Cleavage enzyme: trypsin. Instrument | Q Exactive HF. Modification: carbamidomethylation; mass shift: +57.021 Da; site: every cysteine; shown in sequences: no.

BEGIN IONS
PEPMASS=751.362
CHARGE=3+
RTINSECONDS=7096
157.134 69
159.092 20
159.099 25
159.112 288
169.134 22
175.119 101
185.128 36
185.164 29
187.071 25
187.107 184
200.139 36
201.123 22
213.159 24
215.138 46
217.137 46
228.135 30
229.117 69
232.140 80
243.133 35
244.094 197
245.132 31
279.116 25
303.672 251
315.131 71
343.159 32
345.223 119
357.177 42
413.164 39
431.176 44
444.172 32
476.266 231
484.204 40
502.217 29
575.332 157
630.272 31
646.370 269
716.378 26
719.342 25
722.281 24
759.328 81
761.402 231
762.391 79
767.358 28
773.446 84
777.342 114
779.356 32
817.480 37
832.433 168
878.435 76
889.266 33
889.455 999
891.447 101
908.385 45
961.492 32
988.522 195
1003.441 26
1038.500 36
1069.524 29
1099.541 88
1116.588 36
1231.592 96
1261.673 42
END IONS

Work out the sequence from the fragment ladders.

The neutral mass calculated from the precursor m/z 751.362 and charge 3+ is 2251.064 Da.

y series, C-terminal end first, starting from the mass of water plus a proton (19.018):
y1 175.119: +156.101 = R
y2 232.140: +57.021 = G
y3 345.223: +113.083 = L/I
y4 476.266: +131.043 = M
y5 575.332: +99.066 = V
y6 646.370: +71.038 = A
y7 761.402: +115.032 = D
y8 832.433: +71.031 = A
y9 889.455: +57.022 = G
y10 988.522: +99.067 = V
y11 1116.588: +128.066 = Q
End of the y ladder to MH+: 1135.48 = an unassigned stretch

Here is the b series, read from the N-terminus and starting from a proton (1.007):
b2 187.107: +186.100 = tentatively S + V, order unknown
b4 431.176: +244.069 = tentatively D + E, or M(+15.99) + P, order unknown
b5 502.217: +71.041 = A
b6 630.272: +128.055 = Q
b7 777.342: +147.070 = F
b8 908.385: +131.043 = M

Joining the ladders at b 908.385 and y 1116.588: 228.11 = tentatively D + L/I, or E + V, or M + P, or N + N, order unknown

From these steps alone: <gap 186.100><gap 244.069>AQFM<gap 228.11>QVGADAVMLGR. Leu and Ile weigh the same, so both are written L.

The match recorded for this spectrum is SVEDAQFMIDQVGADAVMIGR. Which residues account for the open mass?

186.100: SV, 186.100 by calculation
244.069: ED, 244.070 by calculation
228.11: ID, 228.111 by calculation
Whole peptide: calculated 2251.061 Da, measured 2251.064.

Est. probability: 0.99
Explained peaks: 159.112 a2, 175.119 y1, 187.071 internal DA, 187.107 b2, 200.139 internal QV-CO, 201.123 internal VE-CO, 217.137 internal MI-CO, 228.135 internal QV, 229.117 internal VE, 232.140 y2, 244.094 internal DQ, 245.132 internal MI, 279.116 internal FM, 315.131 internal DAQ, 343.159 internal DQV, 345.223 y3, 357.177 internal IDQ, 413.164 b4-H2O, 431.176 b4, 444.172 internal EDAQ, 476.266 y4, 484.204 b5-H2O, 502.217 b5, 575.332 y5, 630.272 b6, 646.370 y6, 759.328 b7-H2O, 761.402 y7, 777.342 b7, 832.433 y8, 889.455 y9, 908.385 b8, 988.522 y10, 1116.588 y11